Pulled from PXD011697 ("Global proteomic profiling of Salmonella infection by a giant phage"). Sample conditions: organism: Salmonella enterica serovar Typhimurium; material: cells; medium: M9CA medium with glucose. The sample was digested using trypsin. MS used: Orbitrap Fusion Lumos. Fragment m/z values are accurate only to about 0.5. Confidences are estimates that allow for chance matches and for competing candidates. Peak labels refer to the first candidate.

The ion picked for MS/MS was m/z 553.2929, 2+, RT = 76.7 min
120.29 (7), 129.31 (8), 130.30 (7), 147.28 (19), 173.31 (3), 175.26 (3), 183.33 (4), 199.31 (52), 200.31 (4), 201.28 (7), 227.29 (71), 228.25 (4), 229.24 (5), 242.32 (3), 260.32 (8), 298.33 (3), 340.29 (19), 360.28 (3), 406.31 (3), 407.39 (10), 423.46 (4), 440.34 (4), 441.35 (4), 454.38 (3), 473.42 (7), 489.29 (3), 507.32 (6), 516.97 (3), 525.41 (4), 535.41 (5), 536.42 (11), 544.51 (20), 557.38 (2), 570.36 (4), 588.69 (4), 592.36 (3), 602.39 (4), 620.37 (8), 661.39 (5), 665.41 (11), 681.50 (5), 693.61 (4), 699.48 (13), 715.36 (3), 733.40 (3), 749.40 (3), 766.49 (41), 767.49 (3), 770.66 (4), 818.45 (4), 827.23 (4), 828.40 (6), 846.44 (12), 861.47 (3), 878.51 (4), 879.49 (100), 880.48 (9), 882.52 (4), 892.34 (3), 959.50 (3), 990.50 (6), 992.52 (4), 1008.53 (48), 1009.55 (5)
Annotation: 120.29 is imm(F), 147.28 is y1, 199.31 is a2, 227.29 is b2, 242.32 is y2-H2O, 260.32 is y2, 340.29 is b3, 407.39 is y3, 440.34 is y7++, 441.35 is b4, 536.42 is y4, 544.51 is p-H2O++, 570.36 is b5, 665.41 is y5, 681.50 is b6-H2O, 699.48 is b6, 766.49 is y6, 767.49 is y6 isotope, 818.45 is a7, 828.40 is b7-H2O, 846.44 is b7, 879.49 is y7, 880.48 is y7 isotope, 959.50 is b8, 1008.53 is y8, 1009.55 is y8 isotope
Likeliest peptide: PELTEEFIK - 99%
Molecular formula: C51H80N10O17 | Calculated monoisotopic mass: 1104.5703 Da | Precursor error: +0.9 ppm | Matched intensity: 76% | Backbone bonds with an ion: 8 of 8 | Neutral mass: 1104.571 Da | Cleavage: one end was not made by the enzyme | Order not fixed by the main ion series: none